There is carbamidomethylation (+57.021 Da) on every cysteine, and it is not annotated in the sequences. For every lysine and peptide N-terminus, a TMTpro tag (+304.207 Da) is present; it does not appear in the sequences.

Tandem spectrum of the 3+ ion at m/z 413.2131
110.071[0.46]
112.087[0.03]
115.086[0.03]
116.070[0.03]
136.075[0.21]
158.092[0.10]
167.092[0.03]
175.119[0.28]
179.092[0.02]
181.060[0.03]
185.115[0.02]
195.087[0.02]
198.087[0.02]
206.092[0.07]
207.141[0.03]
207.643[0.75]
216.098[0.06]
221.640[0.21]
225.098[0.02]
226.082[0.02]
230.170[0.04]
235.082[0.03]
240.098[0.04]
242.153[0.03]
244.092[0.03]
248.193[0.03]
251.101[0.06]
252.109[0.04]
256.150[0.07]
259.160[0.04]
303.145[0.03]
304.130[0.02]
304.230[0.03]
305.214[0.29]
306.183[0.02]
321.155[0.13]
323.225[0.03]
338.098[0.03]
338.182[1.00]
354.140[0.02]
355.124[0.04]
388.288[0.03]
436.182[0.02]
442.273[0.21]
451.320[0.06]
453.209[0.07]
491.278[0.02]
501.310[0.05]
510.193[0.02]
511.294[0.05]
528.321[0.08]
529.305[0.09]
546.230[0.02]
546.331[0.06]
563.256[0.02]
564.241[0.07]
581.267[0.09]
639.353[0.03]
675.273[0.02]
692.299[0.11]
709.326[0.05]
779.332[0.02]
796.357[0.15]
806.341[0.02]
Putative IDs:
- HSQQDYR (99%)
Mods: only the fixed ones
Molecular formula: C46[13C]7H81N15[15N]2O17
Monoisotopic mass: 1236.6172 Da
Precursor mass error: +0.2 ppm
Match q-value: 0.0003
Order taken from the database: none
Peak labels: 338.182 -> y2, 110.071 -> imm H, 305.214 -> cleaved tag, 175.119 -> y1, 221.640 -> b1²⁺, 136.075 -> imm Y, 442.273 -> b1, 796.357 -> y6, 321.155 -> y2-NH3, 692.299 -> y5-NH3, 158.092 -> y1-NH3, 581.267 -> y4, 529.305 -> b2, 256.150 -> b2-H2O²⁺, 453.209 -> y3, 564.241 -> y4-NH3, 216.098 -> internal SQ, 501.310 -> a2, 709.326 -> y5, 511.294 -> b2-H2O, 639.353 -> b3-H2O, 112.087 -> imm R-NH3, 244.092 -> internal QD, 779.332 -> y6-NH3, 198.087 -> internal SQ-H2O, 436.182 -> y3-NH3, 563.256 -> y4-H2O

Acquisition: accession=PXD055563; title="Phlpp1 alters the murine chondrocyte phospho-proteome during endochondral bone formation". The sample originates from Mus musculus. Cleavage enzyme: trypsin. Acquisition was done on Orbitrap Fusion Lumos.